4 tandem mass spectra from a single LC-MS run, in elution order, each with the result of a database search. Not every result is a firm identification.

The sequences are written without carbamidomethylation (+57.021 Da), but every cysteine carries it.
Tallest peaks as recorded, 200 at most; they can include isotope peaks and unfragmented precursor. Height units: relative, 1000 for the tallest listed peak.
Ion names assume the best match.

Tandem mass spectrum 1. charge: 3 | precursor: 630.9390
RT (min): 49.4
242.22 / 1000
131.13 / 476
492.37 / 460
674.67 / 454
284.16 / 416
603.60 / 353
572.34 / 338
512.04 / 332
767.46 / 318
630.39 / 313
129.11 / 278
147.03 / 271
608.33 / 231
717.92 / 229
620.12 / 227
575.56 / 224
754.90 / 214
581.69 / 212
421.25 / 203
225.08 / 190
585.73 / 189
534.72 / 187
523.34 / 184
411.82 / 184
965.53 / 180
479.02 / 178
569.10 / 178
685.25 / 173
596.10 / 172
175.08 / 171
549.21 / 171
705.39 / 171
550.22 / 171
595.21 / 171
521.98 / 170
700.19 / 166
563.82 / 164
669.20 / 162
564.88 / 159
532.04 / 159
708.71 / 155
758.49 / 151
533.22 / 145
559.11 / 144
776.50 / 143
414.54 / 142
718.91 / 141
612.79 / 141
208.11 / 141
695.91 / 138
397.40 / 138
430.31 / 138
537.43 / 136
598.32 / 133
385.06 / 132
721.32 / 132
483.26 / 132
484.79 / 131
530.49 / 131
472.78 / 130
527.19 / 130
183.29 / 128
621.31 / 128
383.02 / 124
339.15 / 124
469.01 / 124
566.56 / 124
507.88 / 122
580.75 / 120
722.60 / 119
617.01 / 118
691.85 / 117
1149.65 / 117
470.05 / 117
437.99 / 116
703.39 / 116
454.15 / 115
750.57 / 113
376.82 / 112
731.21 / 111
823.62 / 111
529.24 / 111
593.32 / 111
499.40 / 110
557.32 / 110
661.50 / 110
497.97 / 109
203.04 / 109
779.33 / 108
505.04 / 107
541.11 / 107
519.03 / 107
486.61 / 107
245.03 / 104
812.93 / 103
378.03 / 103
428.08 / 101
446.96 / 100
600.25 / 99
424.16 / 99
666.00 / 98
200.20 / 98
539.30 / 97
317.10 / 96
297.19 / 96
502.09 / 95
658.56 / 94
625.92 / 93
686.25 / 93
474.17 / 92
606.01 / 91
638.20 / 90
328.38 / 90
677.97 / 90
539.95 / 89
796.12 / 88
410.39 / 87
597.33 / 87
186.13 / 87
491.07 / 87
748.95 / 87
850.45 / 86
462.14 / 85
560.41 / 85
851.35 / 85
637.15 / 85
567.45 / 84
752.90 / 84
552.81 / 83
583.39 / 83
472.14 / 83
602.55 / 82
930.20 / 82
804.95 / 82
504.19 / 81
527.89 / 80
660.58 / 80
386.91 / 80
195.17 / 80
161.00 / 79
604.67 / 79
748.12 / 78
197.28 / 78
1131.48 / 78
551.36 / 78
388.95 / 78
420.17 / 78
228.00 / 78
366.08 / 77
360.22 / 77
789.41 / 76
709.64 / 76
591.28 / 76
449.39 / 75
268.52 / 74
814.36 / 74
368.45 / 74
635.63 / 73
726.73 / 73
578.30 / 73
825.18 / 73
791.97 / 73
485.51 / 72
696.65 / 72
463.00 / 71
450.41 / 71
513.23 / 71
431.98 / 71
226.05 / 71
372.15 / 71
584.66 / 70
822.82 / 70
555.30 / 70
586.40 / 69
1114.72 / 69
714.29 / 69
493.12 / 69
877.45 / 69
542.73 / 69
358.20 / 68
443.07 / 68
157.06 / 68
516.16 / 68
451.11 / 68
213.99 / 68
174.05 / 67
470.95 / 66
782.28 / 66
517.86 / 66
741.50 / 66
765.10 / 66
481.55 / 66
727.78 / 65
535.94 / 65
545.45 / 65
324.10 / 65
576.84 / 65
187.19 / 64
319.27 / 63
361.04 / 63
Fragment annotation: 147.03 = y1, 284.16 = y2, 421.25 = y3, 492.37 = y4, 721.32 = y6, 850.45 = y7, 965.53 = y8, 483.26 = y8++, 674.67 = y11++, 242.22 = b2, 585.73 = b10++
Interpretation: IQVSDTS(+79.97)DDETQAHHK (prob. 0.75); IQVSDT(+79.97)SDDETQAHHK (prob. 0.15); IQVS(+79.97)DTSDDETQAHHK (prob. 0.05)
Protein match: Pre-rRNA-processing protein RIX1 (RIX1, P38883) | Residues: 221-236 | Measured neutral mass: 1889.795 Da

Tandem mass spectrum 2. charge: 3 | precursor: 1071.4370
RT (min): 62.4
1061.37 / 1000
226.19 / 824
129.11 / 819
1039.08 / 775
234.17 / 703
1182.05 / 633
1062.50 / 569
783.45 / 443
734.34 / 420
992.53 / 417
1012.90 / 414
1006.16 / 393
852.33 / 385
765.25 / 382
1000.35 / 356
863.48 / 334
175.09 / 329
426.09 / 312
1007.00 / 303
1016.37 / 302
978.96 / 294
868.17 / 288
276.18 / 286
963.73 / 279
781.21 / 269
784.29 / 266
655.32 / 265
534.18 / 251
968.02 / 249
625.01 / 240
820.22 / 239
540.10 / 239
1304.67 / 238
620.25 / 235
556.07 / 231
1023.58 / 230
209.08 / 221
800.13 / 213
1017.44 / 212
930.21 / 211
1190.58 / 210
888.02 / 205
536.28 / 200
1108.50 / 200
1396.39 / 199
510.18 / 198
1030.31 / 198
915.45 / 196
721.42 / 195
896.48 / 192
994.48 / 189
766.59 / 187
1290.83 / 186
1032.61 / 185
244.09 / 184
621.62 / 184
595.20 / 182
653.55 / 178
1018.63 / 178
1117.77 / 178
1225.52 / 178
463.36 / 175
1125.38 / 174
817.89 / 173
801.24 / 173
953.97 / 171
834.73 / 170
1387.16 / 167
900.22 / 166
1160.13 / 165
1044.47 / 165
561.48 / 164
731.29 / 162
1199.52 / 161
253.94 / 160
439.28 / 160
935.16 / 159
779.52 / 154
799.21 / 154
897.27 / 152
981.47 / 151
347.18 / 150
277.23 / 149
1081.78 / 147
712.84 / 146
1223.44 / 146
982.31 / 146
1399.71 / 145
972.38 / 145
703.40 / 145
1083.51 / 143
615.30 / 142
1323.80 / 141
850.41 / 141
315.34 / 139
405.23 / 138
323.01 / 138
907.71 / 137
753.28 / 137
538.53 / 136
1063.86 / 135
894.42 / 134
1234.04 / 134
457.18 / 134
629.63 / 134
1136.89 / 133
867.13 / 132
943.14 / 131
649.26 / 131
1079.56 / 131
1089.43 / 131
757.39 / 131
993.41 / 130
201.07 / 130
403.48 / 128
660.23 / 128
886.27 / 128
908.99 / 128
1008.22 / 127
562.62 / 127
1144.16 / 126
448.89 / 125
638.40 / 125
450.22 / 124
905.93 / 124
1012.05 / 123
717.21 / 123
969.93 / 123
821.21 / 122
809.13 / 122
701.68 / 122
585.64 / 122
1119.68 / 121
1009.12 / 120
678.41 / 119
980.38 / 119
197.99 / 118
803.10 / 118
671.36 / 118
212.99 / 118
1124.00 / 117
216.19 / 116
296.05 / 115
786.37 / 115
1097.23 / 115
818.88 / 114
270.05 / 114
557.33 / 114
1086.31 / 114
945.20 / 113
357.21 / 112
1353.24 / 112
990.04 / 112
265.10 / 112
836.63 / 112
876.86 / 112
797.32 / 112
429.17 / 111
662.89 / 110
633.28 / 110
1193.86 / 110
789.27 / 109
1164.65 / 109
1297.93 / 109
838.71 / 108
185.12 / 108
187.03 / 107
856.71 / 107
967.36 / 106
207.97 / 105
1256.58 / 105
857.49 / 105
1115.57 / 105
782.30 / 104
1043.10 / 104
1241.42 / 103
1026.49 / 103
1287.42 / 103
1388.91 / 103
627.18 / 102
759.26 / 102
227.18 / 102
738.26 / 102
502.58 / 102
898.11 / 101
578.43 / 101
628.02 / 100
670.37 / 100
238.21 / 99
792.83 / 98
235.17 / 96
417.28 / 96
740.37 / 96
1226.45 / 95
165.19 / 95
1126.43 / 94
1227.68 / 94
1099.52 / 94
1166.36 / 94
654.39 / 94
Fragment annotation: 175.09 = y1, 276.18 = y2, 405.23 = y3, 534.18 = y4, 633.28 = y5, 734.34 = y6, 863.48 = y7, 992.53 = y8, 852.33 = y14++, 226.19 = b2, 655.32 = b7, 783.45 = b8, 1079.56 = b10, 905.93 = b17++, 981.47 = b10-H3PO4, 1039.08 = prec-H3PO4+++, 784.29 = b8 isotope, 993.41 = y8 isotope
Interpretation: KPSIGGDKS(+79.97)EEDGEGEDDKS(+79.97)EETVEETR (prob. 0.90); KPS(+79.97)IGGDKSEEDGEGEDDKS(+79.97)EETVEETR (prob. 0.10)
Modified residues: phosphorylation on S9 and phosphorylation on S20 | Theoretical neutral mass: 3211.2603 Da | Intensity explained: 16% | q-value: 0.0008 | Protein match: Ino eighty subunit 1 (IES1, P43579) | Residues: 485-512 | Measured neutral mass: 3211.289 Da

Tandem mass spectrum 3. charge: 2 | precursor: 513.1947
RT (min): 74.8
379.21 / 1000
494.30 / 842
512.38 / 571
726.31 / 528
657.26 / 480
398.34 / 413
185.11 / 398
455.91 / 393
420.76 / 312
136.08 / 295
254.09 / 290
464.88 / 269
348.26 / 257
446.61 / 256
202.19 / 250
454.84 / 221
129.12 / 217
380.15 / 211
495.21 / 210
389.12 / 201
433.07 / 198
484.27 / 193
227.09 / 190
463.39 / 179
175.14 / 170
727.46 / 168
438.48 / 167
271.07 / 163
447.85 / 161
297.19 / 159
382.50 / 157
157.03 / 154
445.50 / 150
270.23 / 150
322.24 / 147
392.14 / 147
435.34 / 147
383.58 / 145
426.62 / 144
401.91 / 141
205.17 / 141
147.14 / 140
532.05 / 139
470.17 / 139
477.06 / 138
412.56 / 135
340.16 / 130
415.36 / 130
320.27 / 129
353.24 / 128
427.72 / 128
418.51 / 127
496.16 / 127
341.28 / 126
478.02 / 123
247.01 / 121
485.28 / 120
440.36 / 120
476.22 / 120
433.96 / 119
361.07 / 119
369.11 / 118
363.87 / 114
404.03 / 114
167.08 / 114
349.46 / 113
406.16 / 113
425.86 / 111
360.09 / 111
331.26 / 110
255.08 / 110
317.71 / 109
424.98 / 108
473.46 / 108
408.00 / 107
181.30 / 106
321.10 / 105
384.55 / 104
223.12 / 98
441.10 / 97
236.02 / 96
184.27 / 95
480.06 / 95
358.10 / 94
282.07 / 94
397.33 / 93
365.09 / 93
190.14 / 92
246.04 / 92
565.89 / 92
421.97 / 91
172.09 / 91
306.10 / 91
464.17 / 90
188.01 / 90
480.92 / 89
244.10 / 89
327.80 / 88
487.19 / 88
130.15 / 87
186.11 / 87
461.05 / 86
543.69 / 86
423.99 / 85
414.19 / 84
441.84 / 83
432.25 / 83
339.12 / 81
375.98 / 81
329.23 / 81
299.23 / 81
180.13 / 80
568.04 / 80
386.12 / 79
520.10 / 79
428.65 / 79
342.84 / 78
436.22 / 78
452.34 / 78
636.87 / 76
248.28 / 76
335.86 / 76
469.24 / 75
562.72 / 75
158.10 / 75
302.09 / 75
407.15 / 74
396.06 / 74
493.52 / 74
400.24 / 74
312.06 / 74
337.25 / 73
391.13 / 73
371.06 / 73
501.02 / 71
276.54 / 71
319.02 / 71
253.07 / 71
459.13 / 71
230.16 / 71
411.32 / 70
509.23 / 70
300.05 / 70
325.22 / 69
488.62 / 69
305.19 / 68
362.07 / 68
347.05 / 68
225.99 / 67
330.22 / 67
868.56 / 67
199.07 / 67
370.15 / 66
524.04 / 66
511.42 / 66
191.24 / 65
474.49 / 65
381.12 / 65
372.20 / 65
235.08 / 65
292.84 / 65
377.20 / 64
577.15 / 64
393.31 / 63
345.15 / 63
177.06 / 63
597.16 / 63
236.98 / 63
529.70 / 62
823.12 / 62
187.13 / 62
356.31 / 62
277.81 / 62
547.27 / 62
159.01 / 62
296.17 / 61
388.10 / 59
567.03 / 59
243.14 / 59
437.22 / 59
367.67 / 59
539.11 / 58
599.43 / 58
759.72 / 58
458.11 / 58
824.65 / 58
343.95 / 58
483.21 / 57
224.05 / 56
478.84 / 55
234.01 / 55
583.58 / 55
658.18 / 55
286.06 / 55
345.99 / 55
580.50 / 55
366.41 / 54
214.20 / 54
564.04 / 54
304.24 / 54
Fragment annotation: 175.14 = y1, 322.24 = y2, 379.21 = y3, 494.30 = y4, 657.26 = y5, 202.19 = b2, 369.11 = b3, 532.05 = b4, 726.31 = y6-H3PO4, 420.76 = y7-H3PO4++, 185.11 = b2-NH3, 271.07 = b3-H3PO4, 136.08 = immonium Y, 380.15 = y3 isotope, 495.21 = y4 isotope, 658.18 = y5 isotope, 727.46 = y6-H3PO4 isotope
Interpretation: SNS(+79.97)YDGFR (prob. 0.85); S(+79.97)NSYDGFR (prob. 0.10)
Modified residues: phosphorylation on S3 | Theoretical neutral mass: 1024.3651 Da | Intensity explained: 23% | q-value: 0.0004 | Protein match: Protein MUK1 (MUK1, Q02866) | Residues: 473-480 | Measured neutral mass: 1024.375 Da

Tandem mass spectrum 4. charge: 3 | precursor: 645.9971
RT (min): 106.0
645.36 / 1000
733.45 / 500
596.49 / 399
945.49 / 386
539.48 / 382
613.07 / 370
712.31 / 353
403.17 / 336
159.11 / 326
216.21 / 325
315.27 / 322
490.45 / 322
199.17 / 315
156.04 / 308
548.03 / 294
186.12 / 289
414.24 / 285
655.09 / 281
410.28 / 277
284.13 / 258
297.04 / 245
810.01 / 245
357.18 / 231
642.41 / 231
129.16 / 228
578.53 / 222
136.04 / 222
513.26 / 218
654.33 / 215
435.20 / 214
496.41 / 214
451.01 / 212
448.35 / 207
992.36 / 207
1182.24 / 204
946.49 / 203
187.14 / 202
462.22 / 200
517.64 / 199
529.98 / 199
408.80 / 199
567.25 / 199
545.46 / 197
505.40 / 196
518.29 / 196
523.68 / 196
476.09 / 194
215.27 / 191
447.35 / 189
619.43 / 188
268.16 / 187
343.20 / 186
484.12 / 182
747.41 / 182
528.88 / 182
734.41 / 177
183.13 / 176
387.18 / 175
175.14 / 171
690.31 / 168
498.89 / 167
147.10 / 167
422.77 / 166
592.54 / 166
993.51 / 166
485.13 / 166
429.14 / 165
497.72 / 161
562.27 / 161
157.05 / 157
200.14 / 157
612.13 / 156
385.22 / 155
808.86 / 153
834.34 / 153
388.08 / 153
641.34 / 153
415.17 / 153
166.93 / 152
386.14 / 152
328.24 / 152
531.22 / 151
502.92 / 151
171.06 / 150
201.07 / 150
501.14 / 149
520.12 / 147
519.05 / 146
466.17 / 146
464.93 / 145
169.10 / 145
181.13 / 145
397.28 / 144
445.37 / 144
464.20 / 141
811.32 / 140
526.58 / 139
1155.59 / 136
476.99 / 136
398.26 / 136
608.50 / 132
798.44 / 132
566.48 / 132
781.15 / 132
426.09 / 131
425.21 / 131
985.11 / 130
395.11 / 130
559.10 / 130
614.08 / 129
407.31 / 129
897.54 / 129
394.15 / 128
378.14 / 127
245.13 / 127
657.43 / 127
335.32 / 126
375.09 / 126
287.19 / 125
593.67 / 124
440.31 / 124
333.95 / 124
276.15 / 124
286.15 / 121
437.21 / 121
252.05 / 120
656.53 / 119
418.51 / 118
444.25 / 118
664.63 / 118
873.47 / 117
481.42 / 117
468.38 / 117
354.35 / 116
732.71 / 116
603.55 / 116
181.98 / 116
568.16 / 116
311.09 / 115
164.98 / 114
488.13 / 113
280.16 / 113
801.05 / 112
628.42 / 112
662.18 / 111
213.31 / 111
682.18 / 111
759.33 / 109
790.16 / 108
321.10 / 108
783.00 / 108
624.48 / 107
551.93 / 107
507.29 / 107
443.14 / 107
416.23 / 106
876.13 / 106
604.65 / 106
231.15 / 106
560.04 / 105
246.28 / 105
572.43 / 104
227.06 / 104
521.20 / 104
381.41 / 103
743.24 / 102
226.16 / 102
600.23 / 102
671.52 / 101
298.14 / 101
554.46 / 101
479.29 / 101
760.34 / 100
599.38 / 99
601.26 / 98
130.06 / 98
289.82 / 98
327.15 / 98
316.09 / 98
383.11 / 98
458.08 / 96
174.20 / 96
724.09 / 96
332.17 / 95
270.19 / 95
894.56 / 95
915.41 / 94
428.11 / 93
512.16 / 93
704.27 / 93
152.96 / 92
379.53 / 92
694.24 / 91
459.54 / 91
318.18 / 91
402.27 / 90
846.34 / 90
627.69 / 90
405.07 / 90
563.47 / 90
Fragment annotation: 156.04 = y1, 284.13 = y2, 397.28 = y3, 759.33 = y6, 945.49 = y8, 529.98 = y9++, 1155.59 = y10, 578.53 = y10++, 712.31 = y12++, 414.24 = b4, 513.26 = b5, 496.41 = b9++, 169.10 = b2-H2O, 159.11 = a2, 287.19 = a3, 946.49 = y8 isotope
Interpretation: VSQVVTS(+79.97)PIGEFQSIKH (prob. 0.90); VSQVVT(+79.97)SPIGEFQSIKH (prob. 0.05)
Modified residues: phosphorylation on S7 | Theoretical neutral mass: 1934.9503 Da | Intensity explained: 11% | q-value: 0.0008 | Protein match: Protein SPT21 (SPT21, P35209) | Residues: 742-758 | Measured neutral mass: 1934.969 Da

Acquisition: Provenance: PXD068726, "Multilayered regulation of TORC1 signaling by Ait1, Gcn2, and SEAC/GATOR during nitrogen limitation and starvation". Organism: Saccharomyces cerevisiae. The study examines how the TORC1 regulators Ait1, Gcn2 and SEAC/GATOR tune TORC1 signalling in budding yeast as cells shift from glutamine to proline medium and then to complete nitrogen starvation. Phosphoproteomics, with total protein measured from the enrichment flow-through, is compared across mutant strains and nitrogen conditions. Proteins reduced/alkylated (TCEP, iodoacetamide), digested with LysC then trypsin, C18 desalted, phosphopeptides enriched with Ti(IV)-IMAC (flow-through kept for total protein); label-free LC-MS/MS on Orbitrap Fusion Lumos. The digest was prepared with trypsin. Which instrument? Orbitrap Fusion Lumos. Fragment m/z values are accurate only to about 0.5.